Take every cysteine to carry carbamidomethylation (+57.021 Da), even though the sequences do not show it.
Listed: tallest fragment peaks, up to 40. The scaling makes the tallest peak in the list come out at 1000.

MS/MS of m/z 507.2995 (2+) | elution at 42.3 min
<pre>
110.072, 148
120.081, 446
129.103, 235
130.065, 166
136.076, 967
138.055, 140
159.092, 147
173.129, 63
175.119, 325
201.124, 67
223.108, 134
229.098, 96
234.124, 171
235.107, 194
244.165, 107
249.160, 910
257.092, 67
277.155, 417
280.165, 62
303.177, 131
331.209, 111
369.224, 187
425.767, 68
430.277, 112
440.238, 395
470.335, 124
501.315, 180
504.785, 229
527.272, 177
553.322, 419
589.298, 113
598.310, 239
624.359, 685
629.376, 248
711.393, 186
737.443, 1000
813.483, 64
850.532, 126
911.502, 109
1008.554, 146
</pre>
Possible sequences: {"YLLAIHQR": "99%"}
Modifications: none | Elemental formula: C47H76N14O11 | Calculated monoisotopic mass: 1012.5818 Da | Bonds covered: 7 of 7 | Protein's organism: Homo sapiens | Measured neutral mass: 1012.584 Da | Stretches of unproven order: none
Peak assignments: 737.443 (y6) | 136.076 (imm. Y) | 249.160 (a2) | 624.359 (y5) | 553.322 (y4) | 277.155 (b2) | 440.238 (y3) | 175.119 (y1) | 369.224 (y6++) | 110.072 (imm. H) | 303.177 (y2) | 850.532 (y7) | 425.767 (y7++)

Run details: This sample is of Homo sapiens origin. The spectra were recorded with HCD fragmentation.